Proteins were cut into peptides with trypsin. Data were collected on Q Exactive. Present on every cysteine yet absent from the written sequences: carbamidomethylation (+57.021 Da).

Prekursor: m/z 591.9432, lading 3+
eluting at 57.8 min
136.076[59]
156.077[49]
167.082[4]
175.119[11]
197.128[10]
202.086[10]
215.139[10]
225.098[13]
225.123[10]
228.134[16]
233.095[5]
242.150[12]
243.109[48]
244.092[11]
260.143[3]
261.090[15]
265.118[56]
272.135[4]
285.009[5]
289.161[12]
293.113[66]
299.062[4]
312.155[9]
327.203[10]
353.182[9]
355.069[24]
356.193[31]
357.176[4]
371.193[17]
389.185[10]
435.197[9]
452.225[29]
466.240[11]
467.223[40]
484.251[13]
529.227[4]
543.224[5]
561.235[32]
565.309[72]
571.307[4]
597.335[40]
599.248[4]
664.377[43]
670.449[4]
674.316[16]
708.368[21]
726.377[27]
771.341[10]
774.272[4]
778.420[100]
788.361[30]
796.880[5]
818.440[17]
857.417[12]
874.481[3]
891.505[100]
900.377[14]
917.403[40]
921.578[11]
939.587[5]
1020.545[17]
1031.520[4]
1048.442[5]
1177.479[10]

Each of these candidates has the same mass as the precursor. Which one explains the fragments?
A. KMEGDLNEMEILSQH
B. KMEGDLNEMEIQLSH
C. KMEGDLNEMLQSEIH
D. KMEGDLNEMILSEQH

Option B. Match counts for b and y ions: 13 for A, 15 for B, 10 for C and 10 for D.

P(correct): 0.99
Assignments: 156.077 y1 | 225.098 y2-H2O | 243.109 y2 | 260.143 b2 | 353.182 int. EIQ-H2O | 356.193 y3 | 357.176 int. LNE | 371.193 int. EIQ | 389.185 b3 | 466.240 y4-H2O | 467.223 y4-NH3 | 484.251 y4 | 543.224 b5-H2O | 561.235 b5 | 597.335 y5 | 674.316 b6 | 708.368 y6-H2O | 726.377 y6 | 771.341 b7-NH3 | 788.361 b7 | 857.417 y7 | 900.377 b8-NH3 | 917.403 b8 | 1048.442 b9 | 1177.479 b10